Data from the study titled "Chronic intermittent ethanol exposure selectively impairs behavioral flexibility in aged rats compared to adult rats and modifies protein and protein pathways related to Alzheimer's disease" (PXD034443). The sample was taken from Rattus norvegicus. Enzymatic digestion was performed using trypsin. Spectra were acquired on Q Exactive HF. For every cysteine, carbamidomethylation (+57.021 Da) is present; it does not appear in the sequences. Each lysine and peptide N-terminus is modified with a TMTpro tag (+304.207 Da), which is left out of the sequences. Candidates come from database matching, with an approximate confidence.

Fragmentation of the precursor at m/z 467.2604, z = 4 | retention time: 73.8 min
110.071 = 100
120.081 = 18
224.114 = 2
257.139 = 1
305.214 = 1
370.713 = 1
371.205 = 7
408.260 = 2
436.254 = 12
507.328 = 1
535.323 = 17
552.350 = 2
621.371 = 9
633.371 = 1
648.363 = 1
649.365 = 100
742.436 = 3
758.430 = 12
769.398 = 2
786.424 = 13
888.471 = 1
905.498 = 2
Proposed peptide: MVNHFIAEFK + a sodium ion in place of a proton (+21.982 Da) (site open)
Match confidence: 0.40
Peak assignments: 436.254 = b(1); 535.323 = b(2); 649.365 = b(3); 786.424 = b(4); 769.398 = b(4)-17; 408.260 = a(1); 507.328 = a(2); 621.371 = a(3); 758.430 = a(4); 110.071 = immonium H; 120.081 = immonium F; 305.214 = tag ion